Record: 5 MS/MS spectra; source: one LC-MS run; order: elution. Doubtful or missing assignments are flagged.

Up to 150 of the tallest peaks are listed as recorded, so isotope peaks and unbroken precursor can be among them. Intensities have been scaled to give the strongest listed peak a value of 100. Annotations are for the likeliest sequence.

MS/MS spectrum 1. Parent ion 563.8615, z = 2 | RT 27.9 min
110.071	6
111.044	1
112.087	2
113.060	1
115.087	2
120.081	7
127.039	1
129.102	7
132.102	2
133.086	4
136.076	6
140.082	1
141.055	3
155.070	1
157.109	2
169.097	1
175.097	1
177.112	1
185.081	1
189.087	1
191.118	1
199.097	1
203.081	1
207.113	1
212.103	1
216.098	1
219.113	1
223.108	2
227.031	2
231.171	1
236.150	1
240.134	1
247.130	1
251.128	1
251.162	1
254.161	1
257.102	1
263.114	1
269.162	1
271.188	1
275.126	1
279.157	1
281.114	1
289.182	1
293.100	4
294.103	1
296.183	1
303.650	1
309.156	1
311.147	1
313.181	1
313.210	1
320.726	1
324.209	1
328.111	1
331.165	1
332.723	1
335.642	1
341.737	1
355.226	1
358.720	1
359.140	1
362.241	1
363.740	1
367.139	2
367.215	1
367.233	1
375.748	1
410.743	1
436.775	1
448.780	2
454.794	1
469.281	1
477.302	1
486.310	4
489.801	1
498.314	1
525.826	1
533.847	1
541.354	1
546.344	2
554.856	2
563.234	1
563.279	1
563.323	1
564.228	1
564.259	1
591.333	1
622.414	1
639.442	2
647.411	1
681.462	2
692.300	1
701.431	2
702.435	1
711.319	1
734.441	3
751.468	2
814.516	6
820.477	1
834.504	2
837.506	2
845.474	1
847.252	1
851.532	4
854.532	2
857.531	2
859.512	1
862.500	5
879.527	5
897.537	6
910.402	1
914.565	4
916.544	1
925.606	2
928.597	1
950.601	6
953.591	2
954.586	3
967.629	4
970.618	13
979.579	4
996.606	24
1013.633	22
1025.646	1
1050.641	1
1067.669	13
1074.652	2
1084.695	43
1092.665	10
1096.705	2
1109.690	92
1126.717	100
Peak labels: 132.102 y1, 231.171 y2, 701.431 y6, 814.516 y7, 970.618 y8, 313.210 b2, 681.462 b5, 448.780 b7 2+, 498.314 b8 2+, 953.591 y8-NH3, 477.302 y8-NH3 2+, 296.183 b2-NH3, 332.723 b5-NH3 2+, 751.468 b6-NH3, 375.748 b6-H2O 2+, 879.527 b7-NH3, 489.801 b8-NH3 2+, 554.856 precursor-H2O 2+, 1126.717 precursor, 112.087 imm R-NH3, 702.435 y6 isotope
Hits: {"RRLVRSQVL": "probable, 90%"}
Mass error: -0.9 ppm
Matched intensity: 29%
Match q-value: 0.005

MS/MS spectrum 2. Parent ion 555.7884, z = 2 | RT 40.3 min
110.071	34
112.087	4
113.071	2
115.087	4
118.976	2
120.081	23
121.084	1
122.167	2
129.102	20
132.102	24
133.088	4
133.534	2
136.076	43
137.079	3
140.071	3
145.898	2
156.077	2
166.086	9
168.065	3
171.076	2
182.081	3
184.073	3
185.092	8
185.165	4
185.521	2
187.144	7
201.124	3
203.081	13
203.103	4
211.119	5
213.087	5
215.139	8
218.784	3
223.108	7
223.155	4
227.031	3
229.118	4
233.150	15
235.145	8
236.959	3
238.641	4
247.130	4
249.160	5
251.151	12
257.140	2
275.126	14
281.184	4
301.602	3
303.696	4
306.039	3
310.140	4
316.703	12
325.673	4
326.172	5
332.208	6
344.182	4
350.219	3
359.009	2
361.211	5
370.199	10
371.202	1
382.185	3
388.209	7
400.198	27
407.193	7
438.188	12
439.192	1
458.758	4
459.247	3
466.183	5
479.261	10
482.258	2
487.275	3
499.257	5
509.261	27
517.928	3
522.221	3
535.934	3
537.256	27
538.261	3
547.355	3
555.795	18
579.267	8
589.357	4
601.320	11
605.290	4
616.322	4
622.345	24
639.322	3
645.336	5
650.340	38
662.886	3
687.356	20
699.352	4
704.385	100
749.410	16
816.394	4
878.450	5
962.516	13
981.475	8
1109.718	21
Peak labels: 166.086 y1, 223.108 y2, 310.140 y3, 407.193 y4, 522.221 y5, 589.357 b4, 704.385 b5, 459.247 b3-NH3, 687.356 b5-NH3, 344.182 b5-NH3 2+, 326.172 IDP internal, 112.087 imm R-NH3, 120.081 imm F, 136.076 imm Y, 121.084 imm F isotope, 137.079 imm Y isotope
Hits: {"RRYIDPSGF": "probable, 95%"}
Mass error: +0.4 ppm
Matched intensity: 27%
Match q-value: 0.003
Another precursor seems to contribute: VYHHLVETL (2+), giving 132.102 y1, 233.150 y2, 400.198 b3, 537.256 b4, 650.340 b5, 749.410 b6, 878.450 b7

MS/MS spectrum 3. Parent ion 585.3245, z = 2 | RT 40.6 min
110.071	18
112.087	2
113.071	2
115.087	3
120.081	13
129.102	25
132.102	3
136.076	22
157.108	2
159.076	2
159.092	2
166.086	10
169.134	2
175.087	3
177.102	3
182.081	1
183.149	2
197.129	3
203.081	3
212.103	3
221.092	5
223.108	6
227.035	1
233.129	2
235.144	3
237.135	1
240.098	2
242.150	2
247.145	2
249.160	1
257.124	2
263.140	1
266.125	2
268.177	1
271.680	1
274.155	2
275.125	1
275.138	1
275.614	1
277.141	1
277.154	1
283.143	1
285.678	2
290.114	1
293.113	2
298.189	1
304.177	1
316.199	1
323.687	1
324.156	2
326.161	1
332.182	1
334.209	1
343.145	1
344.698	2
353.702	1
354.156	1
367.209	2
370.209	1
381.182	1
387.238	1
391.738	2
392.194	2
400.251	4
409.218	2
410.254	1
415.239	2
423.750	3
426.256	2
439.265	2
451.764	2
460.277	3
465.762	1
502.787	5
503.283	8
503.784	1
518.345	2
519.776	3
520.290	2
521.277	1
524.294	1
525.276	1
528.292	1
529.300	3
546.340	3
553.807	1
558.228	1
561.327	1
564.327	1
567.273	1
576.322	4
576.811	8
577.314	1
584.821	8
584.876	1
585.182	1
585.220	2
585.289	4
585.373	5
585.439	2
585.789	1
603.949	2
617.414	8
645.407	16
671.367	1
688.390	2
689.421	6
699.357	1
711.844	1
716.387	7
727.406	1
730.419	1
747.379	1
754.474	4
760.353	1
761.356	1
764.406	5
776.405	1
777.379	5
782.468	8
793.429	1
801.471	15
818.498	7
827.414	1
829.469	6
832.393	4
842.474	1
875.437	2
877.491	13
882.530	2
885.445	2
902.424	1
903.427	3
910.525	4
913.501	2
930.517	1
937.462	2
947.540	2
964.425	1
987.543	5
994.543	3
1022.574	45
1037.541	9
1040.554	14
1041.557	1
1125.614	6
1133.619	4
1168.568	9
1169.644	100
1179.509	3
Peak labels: 166.086 y1, 223.108 y2, 324.156 y3, 885.445 y7, 521.277 y8 2+, 285.678 b4 2+, 367.209 b5 2+, 423.750 b6 2+, 947.540 b7, 502.787 b8 2+, 268.177 b2-NH3, 716.387 b5-NH3, 829.469 b6-NH3, 415.239 b6-NH3 2+, 930.517 b7-NH3, 465.762 b7-NH3 2+, 987.543 b8-NH3, 576.322 precursor-H2O 2+, 576.811 precursor-NH3 2+, 1169.644 precursor, 112.087 imm R-NH3, 120.081 imm F, 136.076 imm Y, 577.314 precursor-NH3 2+ isotope
Hits: {"KRREYLTGF": "probable, 95%"}
Mass error: -0.7 ppm
Matched intensity: 33%
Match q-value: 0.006

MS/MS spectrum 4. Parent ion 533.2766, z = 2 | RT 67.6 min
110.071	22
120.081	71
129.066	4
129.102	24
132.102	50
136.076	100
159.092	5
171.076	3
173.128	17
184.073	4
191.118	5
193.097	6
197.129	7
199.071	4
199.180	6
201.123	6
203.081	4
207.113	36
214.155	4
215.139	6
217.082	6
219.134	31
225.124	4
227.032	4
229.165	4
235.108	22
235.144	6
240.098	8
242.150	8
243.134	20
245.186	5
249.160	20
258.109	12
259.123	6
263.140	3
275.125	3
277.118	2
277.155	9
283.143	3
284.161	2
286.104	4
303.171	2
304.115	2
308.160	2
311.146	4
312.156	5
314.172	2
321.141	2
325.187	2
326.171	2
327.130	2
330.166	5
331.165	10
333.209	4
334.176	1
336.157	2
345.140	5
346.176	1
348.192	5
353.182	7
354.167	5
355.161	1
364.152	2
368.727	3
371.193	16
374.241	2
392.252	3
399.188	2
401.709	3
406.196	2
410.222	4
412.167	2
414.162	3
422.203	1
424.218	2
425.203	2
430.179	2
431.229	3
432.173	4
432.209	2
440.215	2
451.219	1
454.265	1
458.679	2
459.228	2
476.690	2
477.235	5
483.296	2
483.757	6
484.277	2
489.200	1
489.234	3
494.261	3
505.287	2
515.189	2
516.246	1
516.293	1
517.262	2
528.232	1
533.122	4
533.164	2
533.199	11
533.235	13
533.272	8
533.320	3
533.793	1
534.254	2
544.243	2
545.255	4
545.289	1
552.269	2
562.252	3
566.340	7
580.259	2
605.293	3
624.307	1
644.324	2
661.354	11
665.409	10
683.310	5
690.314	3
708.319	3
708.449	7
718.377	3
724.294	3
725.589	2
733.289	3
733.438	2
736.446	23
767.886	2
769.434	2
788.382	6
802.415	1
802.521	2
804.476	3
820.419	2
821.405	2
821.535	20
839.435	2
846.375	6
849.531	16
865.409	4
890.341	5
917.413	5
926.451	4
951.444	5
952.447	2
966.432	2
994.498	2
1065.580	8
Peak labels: 132.102 y1, 219.134 y2, 235.108 b2, 348.192 b3, 477.235 b4, 605.293 b5, 718.377 b6, 201.123 y2-H2O, 330.166 y3-H2O, 459.228 b4-H2O, 207.113 a2, 353.182 LEQ-H2O internal, 371.193 LEQ internal, 406.196 YLE internal, 484.277 LEQL internal, 534.254 YLEQ internal, 136.076 imm Y
Hits: {"AYLEQLESL": "secure, 99%"}
Mass error: -0.3 ppm
Matched intensity: 30%
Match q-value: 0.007

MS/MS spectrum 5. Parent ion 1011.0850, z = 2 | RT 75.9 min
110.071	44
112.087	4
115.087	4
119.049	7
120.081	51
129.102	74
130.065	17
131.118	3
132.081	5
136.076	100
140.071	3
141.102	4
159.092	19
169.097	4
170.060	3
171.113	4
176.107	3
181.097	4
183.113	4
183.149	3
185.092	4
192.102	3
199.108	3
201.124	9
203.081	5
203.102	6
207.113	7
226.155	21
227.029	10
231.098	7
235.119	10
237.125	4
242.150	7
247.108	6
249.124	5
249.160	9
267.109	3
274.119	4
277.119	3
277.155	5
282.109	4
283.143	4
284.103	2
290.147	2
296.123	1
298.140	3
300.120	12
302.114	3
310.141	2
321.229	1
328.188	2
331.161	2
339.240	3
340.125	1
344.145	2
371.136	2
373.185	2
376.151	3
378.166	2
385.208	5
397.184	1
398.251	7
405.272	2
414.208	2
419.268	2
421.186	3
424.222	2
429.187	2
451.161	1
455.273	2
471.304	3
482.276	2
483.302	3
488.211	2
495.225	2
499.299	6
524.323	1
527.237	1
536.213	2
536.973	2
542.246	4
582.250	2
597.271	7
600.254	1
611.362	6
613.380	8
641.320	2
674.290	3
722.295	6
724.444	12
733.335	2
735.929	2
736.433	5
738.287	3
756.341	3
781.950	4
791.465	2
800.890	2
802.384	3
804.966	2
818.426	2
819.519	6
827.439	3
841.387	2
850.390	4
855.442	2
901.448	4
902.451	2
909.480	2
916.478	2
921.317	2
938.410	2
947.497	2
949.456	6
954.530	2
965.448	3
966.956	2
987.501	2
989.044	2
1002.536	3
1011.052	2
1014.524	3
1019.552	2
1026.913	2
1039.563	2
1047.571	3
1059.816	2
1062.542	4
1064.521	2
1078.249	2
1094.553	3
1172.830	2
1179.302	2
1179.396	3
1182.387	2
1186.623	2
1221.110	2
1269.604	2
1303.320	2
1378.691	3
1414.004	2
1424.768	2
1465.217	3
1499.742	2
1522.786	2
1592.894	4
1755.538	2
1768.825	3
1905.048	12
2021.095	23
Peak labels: no ion series assigned
Hits: no confident match

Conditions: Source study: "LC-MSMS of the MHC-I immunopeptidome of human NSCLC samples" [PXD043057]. The sample material stems from Homo sapiens. Experimental condition: material: lung tumor tissue; clinical group: non-small cell lung carcinoma; extract: MHC class I immunoprecipitation (W6/32), eluted peptides. Protease: none. Spectra from orbitrap.